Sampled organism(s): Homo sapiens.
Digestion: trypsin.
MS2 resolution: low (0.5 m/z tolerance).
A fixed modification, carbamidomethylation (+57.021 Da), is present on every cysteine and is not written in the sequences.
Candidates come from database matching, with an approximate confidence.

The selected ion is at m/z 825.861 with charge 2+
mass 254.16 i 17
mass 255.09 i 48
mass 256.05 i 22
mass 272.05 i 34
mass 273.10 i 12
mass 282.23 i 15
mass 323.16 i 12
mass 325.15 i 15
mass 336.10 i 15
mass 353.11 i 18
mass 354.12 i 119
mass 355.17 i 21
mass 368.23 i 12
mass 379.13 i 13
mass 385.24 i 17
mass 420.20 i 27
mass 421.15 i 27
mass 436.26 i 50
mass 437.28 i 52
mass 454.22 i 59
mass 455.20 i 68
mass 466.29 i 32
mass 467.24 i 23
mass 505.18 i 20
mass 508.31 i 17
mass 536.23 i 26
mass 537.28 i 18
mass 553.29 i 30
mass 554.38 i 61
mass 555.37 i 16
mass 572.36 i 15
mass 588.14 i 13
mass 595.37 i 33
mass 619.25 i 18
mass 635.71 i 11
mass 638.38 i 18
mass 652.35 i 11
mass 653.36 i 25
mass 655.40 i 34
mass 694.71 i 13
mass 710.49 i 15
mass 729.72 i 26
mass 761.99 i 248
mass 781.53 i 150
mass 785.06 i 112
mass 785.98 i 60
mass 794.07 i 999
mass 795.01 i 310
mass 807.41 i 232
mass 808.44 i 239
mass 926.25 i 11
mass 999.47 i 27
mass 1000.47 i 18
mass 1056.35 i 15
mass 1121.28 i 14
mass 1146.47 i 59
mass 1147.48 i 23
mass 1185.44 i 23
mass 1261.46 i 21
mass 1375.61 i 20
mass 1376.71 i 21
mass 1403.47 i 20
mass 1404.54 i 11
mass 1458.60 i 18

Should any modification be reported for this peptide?
Yes. Mods: oxidation on M2 and oxidation on M7.

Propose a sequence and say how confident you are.
KM[Oxidation]NDFGM[Oxidation]AEEFATK
Match confidence: confident

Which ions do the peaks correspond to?
466.29: y4 | 595.37: y5 | 761.99: y13^2 | 999.47: y9 | 1000.47: y9 M+1 | 1146.47: y10 | 1147.48: y10 M+1 | 1185.44: b10 | 1261.46: y11 | 1403.47: b12 | 1404.54: b12 M+1